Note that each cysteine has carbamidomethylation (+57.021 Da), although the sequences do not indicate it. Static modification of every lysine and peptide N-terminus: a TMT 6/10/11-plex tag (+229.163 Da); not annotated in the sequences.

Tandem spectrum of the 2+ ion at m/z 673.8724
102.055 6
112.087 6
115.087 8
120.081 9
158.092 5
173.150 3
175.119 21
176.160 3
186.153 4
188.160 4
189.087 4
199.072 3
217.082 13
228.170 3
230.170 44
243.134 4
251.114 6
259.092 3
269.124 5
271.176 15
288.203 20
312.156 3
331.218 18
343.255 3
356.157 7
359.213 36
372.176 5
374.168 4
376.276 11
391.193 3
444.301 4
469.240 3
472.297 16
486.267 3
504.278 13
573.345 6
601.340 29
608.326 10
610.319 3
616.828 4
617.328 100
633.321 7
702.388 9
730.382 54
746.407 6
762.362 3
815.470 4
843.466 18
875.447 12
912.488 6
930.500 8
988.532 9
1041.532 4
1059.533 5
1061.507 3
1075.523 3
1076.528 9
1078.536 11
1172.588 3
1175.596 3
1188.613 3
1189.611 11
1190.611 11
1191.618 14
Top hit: ELEELSERL [toss-up]; or ELEEISERL [toss-up]
Neutral mass: 1345.730 Da
Annotation for the leading candidate: {"730.38": "b4", "230.17": "tag ion", "359.21": "b1", "601.34": "b3", "288.20": "y2", "331.22": "a1", "843.47": "b5", "472.30": "b2", "271.18": "y2-NH3", "504.28": "y4", "217.08": "SE internal", "875.45": "y7", "608.33": "b8^2", "988.53": "y8", "702.39": "a4", "930.50": "b6", "912.49": "b6-H2O", "746.41": "y6", "102.06": "immonium E", "573.35": "a3", "112.09": "immonium R-NH3", "372.18": "LEE internal", "1059.53": "b7", "1041.53": "b7-H2O", "444.30": "a2", "189.09": "SE-CO internal", "815.47": "a5", "243.13": "LE internal", "486.27": "y4-H2O", "199.07": "SE-H2O internal", "259.09": "EE internal"}

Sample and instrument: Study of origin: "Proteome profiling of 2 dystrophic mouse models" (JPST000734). Species: Mus musculus. Recorded for this sample: strain: C57BL/6 background; material: tibialis anterior muscle; health: mixed: healthy and Duchenne muscular dystrophy models; time: 16 weeks of age; multiplexed genotypes: wild type, mdx, mdx52 (3 mice each); fraction: IEF fraction 23. Proteolytic enzyme: trypsin. Note that the data were acquired on Q Exactive with HCD fragmentation.